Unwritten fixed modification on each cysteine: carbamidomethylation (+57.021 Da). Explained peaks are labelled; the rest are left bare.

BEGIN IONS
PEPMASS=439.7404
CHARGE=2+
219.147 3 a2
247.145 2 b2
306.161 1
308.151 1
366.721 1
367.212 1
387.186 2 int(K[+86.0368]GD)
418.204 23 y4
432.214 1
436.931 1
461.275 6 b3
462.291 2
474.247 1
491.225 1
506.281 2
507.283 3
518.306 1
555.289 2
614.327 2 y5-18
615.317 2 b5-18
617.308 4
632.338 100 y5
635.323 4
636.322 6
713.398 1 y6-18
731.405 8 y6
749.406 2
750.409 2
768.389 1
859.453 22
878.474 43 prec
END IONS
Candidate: FVK[+86.0368]GDAR (confidence 90%)
Modified residues: hydroxyisobutyrylation on K3
Monoisotopic mass: 877.4658 Da
Precursor error: +0.5 ppm
Matched intensity: 76%
From protein: NADH dehydrogenase [ubiquinone] flavoprotein 1, mitochondrial (Ndufv1, Q91YT0)
Residues: 399-405
Neutral mass: 877.466 Da
Order taken from the database: G4-R7

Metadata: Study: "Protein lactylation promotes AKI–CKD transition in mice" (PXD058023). The material is from Mus musculus. Recorded for this sample: material: kidney. Digestion of the proteins employed trypsin. Analysis was carried out on timsTOF Pro. Multiply charged fragments may be listed at their singly charged m/z, since the data were charge-deconvoluted.